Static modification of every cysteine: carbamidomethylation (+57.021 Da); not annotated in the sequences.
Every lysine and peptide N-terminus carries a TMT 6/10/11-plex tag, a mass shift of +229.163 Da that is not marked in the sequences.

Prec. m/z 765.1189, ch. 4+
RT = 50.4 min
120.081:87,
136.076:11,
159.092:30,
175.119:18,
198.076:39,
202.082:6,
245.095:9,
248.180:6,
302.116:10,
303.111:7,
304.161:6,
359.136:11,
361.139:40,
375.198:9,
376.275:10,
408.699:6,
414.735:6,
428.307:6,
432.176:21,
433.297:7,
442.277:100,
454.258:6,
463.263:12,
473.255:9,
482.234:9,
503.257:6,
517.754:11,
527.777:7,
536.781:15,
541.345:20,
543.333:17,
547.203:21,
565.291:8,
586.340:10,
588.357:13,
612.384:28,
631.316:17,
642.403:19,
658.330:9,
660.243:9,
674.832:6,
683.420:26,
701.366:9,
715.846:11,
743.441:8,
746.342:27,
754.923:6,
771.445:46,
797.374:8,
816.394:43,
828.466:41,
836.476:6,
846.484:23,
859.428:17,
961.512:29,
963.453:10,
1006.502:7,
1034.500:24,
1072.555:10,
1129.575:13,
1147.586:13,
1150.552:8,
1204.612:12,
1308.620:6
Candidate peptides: {"DGAIDDFALNSVCAAGTGSFLDQQAER": "secure"}
Mods: only the fixed ones | Theoretical neutral mass: 3056.4348 Da | Error: +3.8 ppm | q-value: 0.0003
Annotation:
120.08 imm F
175.12 y1
303.11 internal-CAA
304.16 y2
375.20 y3
473.26 b3
503.26 y4
586.34 b4
631.32 y5
701.37 b5
746.34 y6
816.39 b6
859.43 y7
1006.50 y8
1034.50 b8
1129.58 b9-H2O
1147.59 b9
1150.55 y10
1308.62 y12

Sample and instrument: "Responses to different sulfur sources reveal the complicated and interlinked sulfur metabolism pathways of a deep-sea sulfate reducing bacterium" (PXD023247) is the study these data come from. The sample derives from Oceanidesulfovibrio marinus. Experimental condition: run type: fraction series; strain: CS1; material: cells. Proteins were cut into peptides with trypsin. The mass spectrometer used was Q Exactive Plus, with HCD as the fragmentation method.